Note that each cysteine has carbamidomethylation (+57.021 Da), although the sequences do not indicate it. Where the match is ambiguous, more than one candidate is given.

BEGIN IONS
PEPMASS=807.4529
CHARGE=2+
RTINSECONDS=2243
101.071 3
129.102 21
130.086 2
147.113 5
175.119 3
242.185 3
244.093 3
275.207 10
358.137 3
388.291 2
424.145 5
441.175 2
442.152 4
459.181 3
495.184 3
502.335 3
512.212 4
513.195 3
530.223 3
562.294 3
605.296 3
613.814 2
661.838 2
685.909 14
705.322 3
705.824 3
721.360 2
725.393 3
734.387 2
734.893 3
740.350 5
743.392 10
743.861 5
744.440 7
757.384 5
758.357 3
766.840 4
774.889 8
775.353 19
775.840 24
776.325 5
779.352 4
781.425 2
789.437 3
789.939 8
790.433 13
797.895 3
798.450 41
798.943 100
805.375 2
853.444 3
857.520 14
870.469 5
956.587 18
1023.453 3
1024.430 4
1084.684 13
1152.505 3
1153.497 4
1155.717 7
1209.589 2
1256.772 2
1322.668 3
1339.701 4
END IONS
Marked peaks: y1 = 147.113 | y2 = 275.207 | y3 = 388.291 | y4 = 502.335 | y6 = 744.440 | y7 = 857.520 | y8 = 956.587 | y9 = 1084.684 | y10 = 1155.717 | y11 = 1256.772 | y12^2 = 685.909 | b2 = 244.093 | b3 = 358.137 | b4 = 459.181 | b5 = 530.223 | b7 = 757.384 | b8 = 870.469 | b11^2 = 613.814 | b12 = 1339.701 | y1-H2O = 129.102 | y1-NH3 = 130.086 | b4-H2O = 441.175 | b4-NH3 = 442.152 | b5-H2O = 512.212 | b5-NH3 = 513.195 | b7-NH3 = 740.350 | b8-NH3 = 853.444 | b11-NH3 = 1209.589 | b11-NH3^2 = 605.296 | b12-NH3 = 1322.668 | b12-NH3^2 = 661.838 | b13-H2O^2 = 725.393 | a1 = 101.071 | precursor-H2O^2 = 798.450 | precursor-NH3^2 = 798.943 | LK internal = 242.185
Leading candidate: QDNTAKVINQNLKK
Reliability: 0.99
Other possibilities: none found
Calculated mass: 1612.8897 Da
Mass error: +1.0 ppm
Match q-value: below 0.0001
Measured neutral mass: 1612.891 Da
Stretches of unproven order: Q1-D2, N9-Q10

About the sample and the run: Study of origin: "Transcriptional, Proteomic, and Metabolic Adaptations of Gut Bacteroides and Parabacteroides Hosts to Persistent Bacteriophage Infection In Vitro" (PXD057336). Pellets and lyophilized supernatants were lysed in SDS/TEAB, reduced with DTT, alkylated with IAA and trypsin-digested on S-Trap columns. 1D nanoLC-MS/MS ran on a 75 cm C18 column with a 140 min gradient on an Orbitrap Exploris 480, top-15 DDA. Proteolytic enzyme: trypsin. MS instrument: Orbitrap Exploris 480 | fragmentation: HCD.